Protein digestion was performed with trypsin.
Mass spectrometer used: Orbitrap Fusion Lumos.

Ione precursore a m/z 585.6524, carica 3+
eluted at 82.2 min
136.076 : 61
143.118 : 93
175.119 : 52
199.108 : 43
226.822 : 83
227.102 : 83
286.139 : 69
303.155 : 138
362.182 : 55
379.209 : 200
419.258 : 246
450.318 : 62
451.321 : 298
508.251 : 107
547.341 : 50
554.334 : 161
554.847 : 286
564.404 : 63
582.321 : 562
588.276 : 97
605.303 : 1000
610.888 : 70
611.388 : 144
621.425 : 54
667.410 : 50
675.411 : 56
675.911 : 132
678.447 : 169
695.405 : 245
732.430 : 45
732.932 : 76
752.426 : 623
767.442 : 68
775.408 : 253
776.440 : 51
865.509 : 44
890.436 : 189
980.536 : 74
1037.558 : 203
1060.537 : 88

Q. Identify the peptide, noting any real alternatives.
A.
1. [TMTpro]-NYLGIDGIPEFGR - 0.99

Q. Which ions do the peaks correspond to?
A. 175.12 y1 | 379.21 y3 | 508.25 y4 | 605.30 y5 | 303.16 y5(2+) | 775.41 y7 | 890.44 y8 | 1060.54 y10 | 419.26 b1 | 582.32 b2 | 695.41 b3 | 752.43 b4 | 865.51 b5 | 980.54 b6 | 1037.56 b7 | 362.18 y3-NH3 | 588.28 y5-NH3 | 667.41 a3 | 199.11 internal-PE-CO | 227.10 internal-PE | 286.14 internal-GID | 136.08 immonium Y

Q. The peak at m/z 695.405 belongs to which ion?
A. The peak at m/z 695.405 comes from b3, that is, the first 3 residues (NYL), charge 1+.